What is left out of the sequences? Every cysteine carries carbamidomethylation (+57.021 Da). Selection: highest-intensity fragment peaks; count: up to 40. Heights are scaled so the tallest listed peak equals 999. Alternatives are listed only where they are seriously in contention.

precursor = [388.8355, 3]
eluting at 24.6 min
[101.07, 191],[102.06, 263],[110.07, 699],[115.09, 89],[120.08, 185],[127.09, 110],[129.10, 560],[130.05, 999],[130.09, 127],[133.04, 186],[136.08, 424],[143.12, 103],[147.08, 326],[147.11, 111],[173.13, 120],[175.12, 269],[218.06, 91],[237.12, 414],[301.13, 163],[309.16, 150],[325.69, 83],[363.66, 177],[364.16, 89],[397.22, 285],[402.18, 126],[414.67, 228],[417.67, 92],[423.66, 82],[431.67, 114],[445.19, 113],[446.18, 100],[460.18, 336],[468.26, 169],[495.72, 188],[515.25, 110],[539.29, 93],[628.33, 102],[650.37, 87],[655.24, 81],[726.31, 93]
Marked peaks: 101.07 = imm. Q, 110.07 = imm. H, 130.05 = y1-NH3, 133.04 = imm. C(cam), 136.08 = imm. Y, 147.08 = y1, 218.06 = int CG, 237.12 = a2, 301.13 = int YH, 402.18 = b3, 431.67 = b6++, 460.18 = b7++
Interpretation: TYHYHCGVQ
Chance of being right: 0.95
Formula: C51H69N15O15S | Calculated mass: 1163.4818 Da | Mass error: +2.4 ppm | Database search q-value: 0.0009 | Protein match: PHD finger protein 6 (PHF6, Q8IWS0)

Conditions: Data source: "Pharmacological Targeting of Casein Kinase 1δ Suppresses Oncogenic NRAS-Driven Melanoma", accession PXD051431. Material from Homo sapiens was analysed. The sample: strain: SK-MEL-103; material: cells; treatment: bait: empty vector (FLAG-S); extract: tandem affinity purification (anti-FLAG then S-protein). Enzymatic digestion was performed using trypsin. Instrument = Q Exactive; fragmentation = HCD.